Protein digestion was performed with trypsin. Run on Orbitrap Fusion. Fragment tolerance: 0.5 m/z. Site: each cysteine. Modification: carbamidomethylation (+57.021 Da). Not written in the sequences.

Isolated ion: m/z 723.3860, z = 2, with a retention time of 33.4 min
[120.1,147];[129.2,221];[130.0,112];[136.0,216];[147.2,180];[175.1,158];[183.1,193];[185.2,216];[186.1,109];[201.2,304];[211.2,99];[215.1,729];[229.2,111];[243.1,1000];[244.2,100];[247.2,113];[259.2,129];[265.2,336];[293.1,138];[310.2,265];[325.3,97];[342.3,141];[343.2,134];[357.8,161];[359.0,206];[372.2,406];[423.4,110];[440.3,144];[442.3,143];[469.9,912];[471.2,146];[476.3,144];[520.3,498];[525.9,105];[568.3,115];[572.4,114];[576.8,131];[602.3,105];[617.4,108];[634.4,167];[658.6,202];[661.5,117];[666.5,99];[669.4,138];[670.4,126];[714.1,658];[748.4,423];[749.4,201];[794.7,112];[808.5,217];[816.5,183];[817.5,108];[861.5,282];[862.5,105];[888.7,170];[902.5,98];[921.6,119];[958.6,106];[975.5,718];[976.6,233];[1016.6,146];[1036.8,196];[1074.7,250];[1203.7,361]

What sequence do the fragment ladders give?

The neutral mass calculated from the precursor m/z 723.3860 and charge 2+ is 1444.757 Da.

The y series is read from the C-terminus and starts from water plus a proton (19.018):
y1 147.2: +128.2 = K/Q
y2 310.2: +163.0 = Y
y3 423.4: +113.2 = L/I
y4 520.3: +96.9 = P
y5 634.4: +114.1 = N
y6 748.4: +114.0 = N
y7 861.5: +113.1 = L/I
y8 975.5: +114.0 = N
y9 1074.7: +99.2 = V
y10 1203.7: +129.0 = E
Spacing between the final y ion and MH+: 242.1 = a mass that would fit E + L/I, or K/Q + N

b series read N-terminus first; origin at a proton (1.007):
b2 243.1: +242.1 = a mass that would fit E + L/I, or K/Q + N
b3 372.2: +129.1 = E
b4 471.2: +99.0 = V

So far the sequence reads [gap 242.1]EVNLNNPLY(K/Q), with masses in place of the unread parts. I and L are not distinguished.

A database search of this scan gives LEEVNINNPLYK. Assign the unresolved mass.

LE weighs 242.127, for the gap of 242.1.
Total: 1444.756 Da calculated, 1444.757 Da from the precursor.

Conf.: 99%
What each peak is: 129.2 -> y1-H2O, 136.0 -> Imm-Y, 147.2 -> y1, 215.1 -> a2, 243.1 -> b2, 310.2 -> y2, 372.2 -> b3, 423.4 -> y3, 471.2 -> b4, 520.3 -> y4, 568.3 -> b5-NH3, 602.3 -> y10++, 617.4 -> y5-NH3, 634.4 -> y5, 714.1 -> p-H2O++, 748.4 -> y6, 749.4 -> y6 13C, 861.5 -> y7, 862.5 -> y7 13C, 975.5 -> y8, 976.6 -> y8 13C, 1074.7 -> y9, 1203.7 -> y10